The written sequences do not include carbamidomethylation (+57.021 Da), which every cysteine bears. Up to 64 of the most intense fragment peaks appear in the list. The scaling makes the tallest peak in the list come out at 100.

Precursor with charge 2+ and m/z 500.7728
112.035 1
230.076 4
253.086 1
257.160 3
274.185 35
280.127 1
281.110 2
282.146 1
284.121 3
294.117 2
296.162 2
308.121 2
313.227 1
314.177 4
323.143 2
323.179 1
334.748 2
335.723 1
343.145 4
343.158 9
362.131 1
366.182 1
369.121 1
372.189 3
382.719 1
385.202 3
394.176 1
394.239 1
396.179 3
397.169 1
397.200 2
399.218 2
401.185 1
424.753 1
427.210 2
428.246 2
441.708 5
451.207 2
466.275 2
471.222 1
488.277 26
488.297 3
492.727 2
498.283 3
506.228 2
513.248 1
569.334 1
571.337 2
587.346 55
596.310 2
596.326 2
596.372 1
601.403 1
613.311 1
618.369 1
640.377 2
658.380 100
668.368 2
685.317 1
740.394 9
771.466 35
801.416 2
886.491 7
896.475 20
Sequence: NDLAVVDVR (confidence 99%)
Molecular formula: C42H73N13O15; Monoisotopic mass: 999.5349 Da; Precursor error: -3.9 ppm; Bond coverage: 6 of 8; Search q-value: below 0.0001; Protein: Nucleolin (NCL, E1B8K6); Residues: 344-352; Neutral mass: 999.531 Da
Ions assigned: 274.185 y2; 488.277 y4; 587.346 y5; 658.380 y6; 771.466 y7; 886.491 y8; 230.076 b2; 343.158 b3; 257.160 y2-NH3; 372.189 y3-NH3; 569.334 y5-H2O; 640.377 y6-H2O; 397.169 b4-NH3; 385.202 int. AVVD; 399.218 int. DLAV

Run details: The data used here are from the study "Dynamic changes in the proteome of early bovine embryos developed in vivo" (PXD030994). The sample originates from Bos taurus. Recorded for this sample: strain: Holstein (donor dams); material: pooled embryos; setting: developed in vivo; time: blastocyst. enzyme=trypsin. Mass spectrometer used: timsTOF Pro.